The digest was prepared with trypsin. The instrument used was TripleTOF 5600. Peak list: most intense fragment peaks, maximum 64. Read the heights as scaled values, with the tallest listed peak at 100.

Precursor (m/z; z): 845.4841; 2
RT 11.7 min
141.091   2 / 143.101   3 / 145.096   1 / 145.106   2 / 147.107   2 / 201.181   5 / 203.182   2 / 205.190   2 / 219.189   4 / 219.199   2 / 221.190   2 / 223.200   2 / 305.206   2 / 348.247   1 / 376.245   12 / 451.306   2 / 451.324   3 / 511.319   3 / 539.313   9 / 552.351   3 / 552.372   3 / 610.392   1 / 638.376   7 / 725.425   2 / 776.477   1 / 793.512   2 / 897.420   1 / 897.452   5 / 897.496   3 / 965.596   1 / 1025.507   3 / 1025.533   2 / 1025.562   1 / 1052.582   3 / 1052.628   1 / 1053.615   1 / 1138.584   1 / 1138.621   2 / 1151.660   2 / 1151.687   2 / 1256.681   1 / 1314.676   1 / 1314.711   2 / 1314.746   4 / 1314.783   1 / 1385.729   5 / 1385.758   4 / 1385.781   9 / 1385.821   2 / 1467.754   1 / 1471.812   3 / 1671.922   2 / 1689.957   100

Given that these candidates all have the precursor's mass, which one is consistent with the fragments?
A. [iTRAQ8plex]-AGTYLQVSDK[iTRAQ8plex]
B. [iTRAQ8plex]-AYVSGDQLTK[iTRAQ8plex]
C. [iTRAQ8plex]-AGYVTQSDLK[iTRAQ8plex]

B, i.e. [iTRAQ8plex]-AYVSGDQLTK[iTRAQ8plex]. Matched b and y ions: 3 for A, 13 for B and 3 for C.

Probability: 99%
Marked peaks: 451.32 -> y1 +K[iTRAQ8plex], 552.37 -> y2 +T, 793.51 -> y4 +QL, 1052.58 -> y7 +SGD, 1151.66 -> y8 +V, 1314.71 -> y9 +Y, 376.25 -> b1 +[iTRAQ8plex]-A, 539.31 -> b2 +Y, 638.38 -> b3 +V, 725.43 -> b4 +S, 897.45 -> b6 +GD, 1025.53 -> b7 +Q, 1138.62 -> b8 +L, 776.48 -> y4-NH3, 511.32 -> a2, 610.39 -> a3, 1689.96 -> prec